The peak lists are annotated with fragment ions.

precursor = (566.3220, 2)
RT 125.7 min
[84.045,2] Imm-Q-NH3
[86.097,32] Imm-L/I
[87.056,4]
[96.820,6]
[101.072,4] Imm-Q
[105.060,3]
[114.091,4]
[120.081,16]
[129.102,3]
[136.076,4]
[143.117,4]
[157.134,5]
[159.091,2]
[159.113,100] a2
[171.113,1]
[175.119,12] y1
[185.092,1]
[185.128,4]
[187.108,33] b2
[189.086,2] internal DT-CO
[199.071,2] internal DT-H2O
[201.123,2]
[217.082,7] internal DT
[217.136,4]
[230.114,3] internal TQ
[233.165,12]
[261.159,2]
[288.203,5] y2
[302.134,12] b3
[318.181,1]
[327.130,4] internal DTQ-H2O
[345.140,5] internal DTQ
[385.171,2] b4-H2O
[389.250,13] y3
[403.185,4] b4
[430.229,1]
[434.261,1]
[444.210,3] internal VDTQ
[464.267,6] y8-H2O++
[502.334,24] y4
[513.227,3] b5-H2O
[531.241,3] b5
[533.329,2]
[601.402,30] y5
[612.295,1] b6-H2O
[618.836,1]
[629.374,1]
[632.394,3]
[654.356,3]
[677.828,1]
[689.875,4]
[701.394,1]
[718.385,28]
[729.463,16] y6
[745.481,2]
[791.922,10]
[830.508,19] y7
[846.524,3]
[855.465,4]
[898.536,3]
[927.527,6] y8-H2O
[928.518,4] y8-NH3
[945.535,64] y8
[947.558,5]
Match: SVDTQVLTLR [99%]
PTMs: none
Elemental formula: C48H86N14O17
Precursor mass error: -0.1 ppm
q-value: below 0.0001

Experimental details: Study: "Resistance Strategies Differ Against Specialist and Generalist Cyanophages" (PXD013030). Experimental condition: organism: Synechococcus; treatment: uninfected. Digestion of the proteins employed trypsin. Peptides were fragmented with HCD and the spectra were recorded on Q Exactive.